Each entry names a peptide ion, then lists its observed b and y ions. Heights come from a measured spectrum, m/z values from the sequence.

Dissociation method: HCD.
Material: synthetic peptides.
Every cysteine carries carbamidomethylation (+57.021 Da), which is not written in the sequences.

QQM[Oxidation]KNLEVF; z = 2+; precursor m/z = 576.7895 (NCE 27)
166.0863 890 y1
257.1244 119 b2
265.1547 1000 y2
323.6525 18 b5^2
380.1945 93 b6^2
394.1973 47 y3
404.1598 39 b3
444.7158 818 b7^2
448.7310 16 y7^2
494.2500 593 b8^2
512.7603 27 y8^2
532.2548 24 b4
646.2977 37 b5
749.4192 81 y6
759.3818 123 b6
888.4244 718 b7
896.4546 158 y7
987.4928 119 b8

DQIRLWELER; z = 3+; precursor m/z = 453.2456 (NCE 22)
175.1190 30 y1
209.1264 27 y3^2
244.0928 252 b2
257.1426 29 b4^2
273.6477 9 y4^2
304.1616 57 y2
313.6847 10 b5^2
357.1768 15 b3
366.6874 31 y5^2
406.7243 47 b6^2
417.2456 205 y3
423.2294 4 y6^2
471.2456 38 b7^2
501.2800 245 y7^2
513.2780 33 b4
527.7877 2 b8^2
546.2882 208 y4
557.8220 1000 y8^2
592.3090 2 b9^2
621.8513 18 y9^2
626.3621 58 b5
732.3675 34 y5
812.4413 33 b6
845.4516 7 y6
941.4839 12 b7

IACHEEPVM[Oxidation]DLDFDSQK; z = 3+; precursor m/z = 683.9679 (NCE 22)
147.1128 59 y1
185.1284 94 b2
275.1714 28 y2
345.1591 25 b3
362.2034 134 y3
370.1665 9 y6^2
370.6552 47 b6^2
419.1816 802 b7^2
426.7085 59 y7^2
468.7158 435 b8^2
477.2303 147 y4
482.2180 25 b4
484.2220 34 y8^2
542.2335 725 b9^2
557.7397 723 y9^2
599.7470 1000 b10^2
607.2739 30 y10^2
611.2606 66 b5
624.2988 404 y5
655.8003 592 y11^2
656.2890 642 b11^2
713.8025 211 b12^2
720.3216 16 y12^2
739.3257 1000 y6
740.3032 902 b6
784.8429 4 y13^2
787.3367 23 b13^2
837.3560 60 b7
844.8502 34 b14^2
852.4098 204 y7
888.3662 16 b15^2
933.3876 91 y15^2
936.4244 442 b8
952.3955 13 b16^2
967.4367 542 y8
968.9062 77 y16^2
1083.4598 40 b9
1114.4722 414 y9
1198.4867 89 b10
1213.5405 17 y10
1310.5933 6 y11
1311.5708 10 b11
1426.5978 5 b12

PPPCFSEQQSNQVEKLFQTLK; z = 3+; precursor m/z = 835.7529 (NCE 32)
147.1128 967 y1
195.1128 401 b2
260.1969 600 y2
361.2445 571 y3
439.2789 184 y7^2
452.1962 212 b4
489.3031 306 y4
599.2646 494 b5
636.3715 810 y5
674.3852 170 y11^2
686.2966 343 b6
749.4556 663 y6
815.3392 462 b7
845.9598 152 y14^2
877.5505 518 y7
910.4811 135 y15^2
935.4436 171 b16^2
943.3978 492 b8
1006.5931 1000 y8
1027.5312 354 y17^2
1071.4564 246 b9
1105.6616 557 y9
1156.0730 816 y19^2
1204.5994 251 y20^2
1233.7201 273 y10
1272.5314 184 b11
1347.7631 176 y11

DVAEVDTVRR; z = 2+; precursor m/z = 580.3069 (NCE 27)
175.1190 208 y1
215.1026 157 b2
286.1397 124 b3
331.2201 25 y2
373.2194 181 y6^2
415.1823 184 b4
437.7407 31 y7^2
473.2592 190 y8^2
514.2507 50 b5
522.7935 1000 y9^2
531.3362 318 y4
629.2777 48 b6
646.3631 71 y5
745.4315 66 y6
874.4741 56 y7
945.5112 62 y8
985.4949 194 b9

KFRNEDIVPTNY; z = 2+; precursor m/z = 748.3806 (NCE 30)
182.0812 50 y1
296.1241 265 y2
395.6957 49 b6^2
397.1718 74 y3
432.2718 12 b3
452.2378 58 b7^2
494.2245 712 y4
501.7720 129 b8^2
546.3147 7 b4
550.2984 38 b9^2
593.2930 56 y5
600.8222 32 b10^2
657.8437 41 b11^2
675.3573 25 b5
790.3842 227 b6
903.4683 225 b7
1002.5367 1000 b8
1099.5895 6 b9
1200.6372 34 b10
1220.5906 8 y10
1314.6801 12 b11

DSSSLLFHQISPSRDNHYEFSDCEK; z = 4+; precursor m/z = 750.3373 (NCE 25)
147.1128 9 y1
203.0663 36 b2
377.1303 6 b4
436.1860 15 y3
490.2144 61 b5
508.2458 4 b9^2
539.2133 8 y8^2
595.2495 5 y14^3
603.2985 21 b6
608.3038 5 b11^2
624.2602 4 y15^3
638.2450 7 y5
641.3099 14 b17^3
656.8303 7 b12^2
664.7642 18 y10^2
695.6643 7 b18^3
738.6785 31 b19^3
750.3668 1000 b7
785.3134 22 y6
787.7014 6 b20^3
799.3502 56 y19^3
835.9103 16 b15^2
837.0449 61 y20^3
874.7396 27 y21^3
892.3707 21 y14^2
903.7502 46 y22^3
914.3560 16 y7
932.7609 91 y23^3
935.8867 25 y15^2
961.4612 13 b17^2
961.7716 5 y24^3
992.4287 9 y16^2
1015.4843 10 b9
1056.4580 8 y17^2

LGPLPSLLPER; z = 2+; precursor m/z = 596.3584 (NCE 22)
171.1128 9 b2
175.1190 12 y1
268.1656 137 b3
381.2496 307 b4
401.2143 99 y3
406.2372 108 y7^2
462.7793 3 y8^2
478.3024 24 b5
511.3057 417 y9^2
514.2984 52 y4
539.8164 129 y10^2
565.3344 13 b6
627.3824 14 y5
678.4185 30 b7
714.4145 37 y6
791.5026 65 b8
811.4672 1000 y7
924.5513 26 y8
1017.5979 7 b10
1021.6041 17 y9
1078.6255 12 y10

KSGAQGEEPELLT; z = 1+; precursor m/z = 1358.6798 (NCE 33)
216.1343 14 b2
233.1496 7 y2
273.1557 6 b3
344.1928 32 b4
472.2514 129 b5
529.2729 81 b6
572.3290 153 y5
658.3155 339 b7
701.3716 21 y6
787.3581 1000 b8
884.4108 46 b9
1013.4534 197 b10
1015.4942 21 y9
1126.5375 256 b11
1230.5848 11 y12
1239.6216 262 b12

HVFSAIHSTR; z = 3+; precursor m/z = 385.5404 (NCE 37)
175.1190 514 y1
237.1346 747 b2
250.6324 400 y4^2
276.1666 149 y2
307.1745 42 y5^2
342.6930 21 y6^2
363.1987 1000 y3
384.2030 121 b3
386.2090 42 y7^2
440.2272 45 b8^2
459.7432 10 y8^2
471.2350 105 b4
500.2576 770 y4
542.2722 94 b5
613.3416 137 y5
655.3562 15 b6
684.3787 129 y6
771.4108 258 y7
918.4792 51 y8

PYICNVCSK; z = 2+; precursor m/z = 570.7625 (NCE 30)
147.1128 334 y1
234.1448 74 y2
261.1234 1000 b2
374.2074 87 b3
394.1755 340 y3
493.2439 259 y4
607.2868 247 y5
767.3174 768 y6
880.4016 958 y7
1043.4648 547 y8